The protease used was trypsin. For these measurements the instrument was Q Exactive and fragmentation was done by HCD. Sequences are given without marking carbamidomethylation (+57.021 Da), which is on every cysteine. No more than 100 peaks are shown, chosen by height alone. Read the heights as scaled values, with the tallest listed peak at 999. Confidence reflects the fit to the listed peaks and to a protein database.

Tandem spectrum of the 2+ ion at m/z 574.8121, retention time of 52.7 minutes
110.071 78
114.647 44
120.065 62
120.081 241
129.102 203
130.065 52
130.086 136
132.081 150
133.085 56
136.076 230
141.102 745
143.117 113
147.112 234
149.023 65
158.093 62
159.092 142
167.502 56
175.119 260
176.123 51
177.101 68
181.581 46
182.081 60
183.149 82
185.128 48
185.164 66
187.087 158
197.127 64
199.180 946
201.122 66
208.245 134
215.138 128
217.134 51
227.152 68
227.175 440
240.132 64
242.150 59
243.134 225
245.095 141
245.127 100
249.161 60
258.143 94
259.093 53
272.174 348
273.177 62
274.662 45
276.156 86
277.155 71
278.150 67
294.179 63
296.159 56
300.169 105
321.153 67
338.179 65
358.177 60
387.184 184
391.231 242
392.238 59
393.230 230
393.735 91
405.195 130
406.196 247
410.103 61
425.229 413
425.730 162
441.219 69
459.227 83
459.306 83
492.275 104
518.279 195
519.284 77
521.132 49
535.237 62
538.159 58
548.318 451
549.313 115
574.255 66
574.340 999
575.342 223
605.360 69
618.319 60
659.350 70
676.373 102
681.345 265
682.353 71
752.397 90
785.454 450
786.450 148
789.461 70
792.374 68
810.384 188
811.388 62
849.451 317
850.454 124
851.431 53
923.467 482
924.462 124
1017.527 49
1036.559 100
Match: LWPM(ox)ITPFK, 99%
Molecular formula: C57H85N11O12S | Monoisotopic mass: 1147.6100 Da | Backbone bonds with an ion: 7 of 8 | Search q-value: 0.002 | Measured neutral mass: 1147.610 Da | Order taken from the database: L1-W2
Identified fragments: 120.081 immonium F; 129.102 y1-H2O; 130.086 y1-NH3; 147.112 y1; 159.092 immonium W; 272.174 a2; 273.177 a2 isotope; 277.155 y2-NH3; 294.179 y2; 300.169 b2; 358.177 int PM(ox)I; 391.231 y3; 392.238 y3 isotope; 393.230 y7-CH4SO++; 393.735 y7-CH4SO++ isotope; 425.229 y7++; 425.730 y7++ isotope; 459.227 int PM(ox)IT; 492.275 y4; 605.360 y5; 752.397 y6; 785.454 y7-CH4SO; 786.450 y7-CH4SO isotope; 849.451 y7; 850.454 y7 isotope; 1017.527 y8-H2O